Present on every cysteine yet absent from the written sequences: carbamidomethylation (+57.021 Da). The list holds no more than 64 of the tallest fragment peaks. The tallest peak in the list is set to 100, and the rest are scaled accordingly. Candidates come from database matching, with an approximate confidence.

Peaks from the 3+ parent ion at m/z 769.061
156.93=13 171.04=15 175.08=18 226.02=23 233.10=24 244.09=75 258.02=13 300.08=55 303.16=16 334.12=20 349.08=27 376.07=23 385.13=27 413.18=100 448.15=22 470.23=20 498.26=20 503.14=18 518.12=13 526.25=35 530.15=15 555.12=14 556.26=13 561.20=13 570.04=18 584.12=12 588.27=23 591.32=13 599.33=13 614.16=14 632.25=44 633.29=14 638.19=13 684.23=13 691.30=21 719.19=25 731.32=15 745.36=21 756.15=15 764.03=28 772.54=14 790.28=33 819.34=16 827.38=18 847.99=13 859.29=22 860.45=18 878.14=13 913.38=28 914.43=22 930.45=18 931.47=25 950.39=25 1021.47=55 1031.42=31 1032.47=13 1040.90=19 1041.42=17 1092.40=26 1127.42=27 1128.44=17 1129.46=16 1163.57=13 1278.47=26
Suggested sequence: VGTSDKPIDVDFTANIEAEKR, probability 0.99
Modifications: none; Chemical formula: C99H161N27O36; Monoisotopic mass: 2304.1598 Da; Explained intensity: 24%; Bonds covered: 11 of 20; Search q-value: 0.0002; Protein match: DUF2993 domain-containing protein (Tery_4285, Q10WU3); Neutral mass: 2304.161 Da
What each peak is:
* 156.93 = b2 or y1-H2O
* 175.08 = y1
* 258.02 = b3
* 303.16 = y2
* 503.14 = y4
* 588.27 = b6
* 632.25 = y5
* 633.29 = y5 isotope
* 638.19 = b12++ or y11-H2O++
* 745.36 = y6
* 859.29 = y7 or y15++
* 913.38 = b9
* 930.45 = y8
* 1031.42 = y9
* 1032.47 = y9 isotope
* 1127.42 = b11
* 1128.44 = b11 isotope

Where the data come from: Species sampled: Trichodesmium erythraeum IMS101. Sample details: strain: IMS101. The protease here was trypsin. Instrument for these spectra: Orbitrap Fusion. The fragment scans are low resolution (about ±0.5 m/z).